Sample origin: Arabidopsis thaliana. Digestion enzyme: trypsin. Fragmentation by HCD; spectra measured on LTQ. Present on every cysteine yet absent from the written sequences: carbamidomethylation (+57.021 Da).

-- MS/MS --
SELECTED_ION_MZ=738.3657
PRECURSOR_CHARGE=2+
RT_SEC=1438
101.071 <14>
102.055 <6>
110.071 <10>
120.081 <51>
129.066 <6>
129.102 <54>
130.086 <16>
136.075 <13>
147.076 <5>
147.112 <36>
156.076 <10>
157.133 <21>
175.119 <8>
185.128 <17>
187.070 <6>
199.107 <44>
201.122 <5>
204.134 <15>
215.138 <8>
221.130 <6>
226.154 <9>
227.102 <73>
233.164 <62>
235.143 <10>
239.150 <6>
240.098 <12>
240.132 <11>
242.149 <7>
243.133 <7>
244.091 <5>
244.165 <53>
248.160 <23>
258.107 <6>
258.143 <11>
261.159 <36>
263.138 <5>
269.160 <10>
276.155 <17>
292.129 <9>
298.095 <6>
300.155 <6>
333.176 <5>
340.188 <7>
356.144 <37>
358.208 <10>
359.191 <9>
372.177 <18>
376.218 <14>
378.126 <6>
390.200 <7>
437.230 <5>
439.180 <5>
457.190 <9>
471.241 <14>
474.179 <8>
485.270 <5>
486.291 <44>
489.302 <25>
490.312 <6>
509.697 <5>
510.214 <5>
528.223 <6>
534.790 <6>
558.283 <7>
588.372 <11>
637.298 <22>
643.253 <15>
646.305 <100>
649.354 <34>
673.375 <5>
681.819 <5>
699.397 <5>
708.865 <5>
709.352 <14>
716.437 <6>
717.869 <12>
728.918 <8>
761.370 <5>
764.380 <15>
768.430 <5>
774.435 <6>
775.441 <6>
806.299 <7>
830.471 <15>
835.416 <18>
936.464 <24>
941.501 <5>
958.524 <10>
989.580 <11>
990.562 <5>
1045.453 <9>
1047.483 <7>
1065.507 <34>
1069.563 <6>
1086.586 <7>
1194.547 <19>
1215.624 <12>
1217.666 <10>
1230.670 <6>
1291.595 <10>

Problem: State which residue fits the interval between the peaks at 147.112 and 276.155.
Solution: Measured gap 129.043 versus residue mass 129.043: a match to glutamate (E).

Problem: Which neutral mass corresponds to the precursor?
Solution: That works out to 1474.717 Da: (m/z − 1.00728) × 2.

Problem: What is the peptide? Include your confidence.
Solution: LAPEETADYPIEK
Confidence: firm, 99%

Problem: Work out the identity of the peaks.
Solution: 102.06 [imm E]; 129.10 [y1-H2O]; 130.09 [y1-NH3]; 136.08 [imm Y]; 147.11 [y1]; 157.13 [a2]; 185.13 [b2]; 258.14 [y2-H2O]; 276.16 [y2]; 340.19 [internal PIE]; 356.14 [internal PEE]; 457.19 [internal PEET]; 486.29 [y4]; 637.30 [y11-H2O++]; 643.25 [internal PEETAD]; 646.31 [y11++]; 649.35 [y5]; 681.82 [y12++]; 764.38 [y6]; 835.42 [y7]; 936.46 [y8]; 1065.51 [y9]; 1194.55 [y10]; 1291.60 [y11]
Probably co-isolated: FLEQQNQVLQTK, charge 2, m/z 738.40; its peaks: 248.16 [y2]; 261.16 [b2]; 376.22 [y3]; 390.20 [b3]; 489.30 [y4]; 588.37 [y5]; 830.47 [y7]; 958.52 [y8]; 1086.59 [y9]; 1215.62 [y10]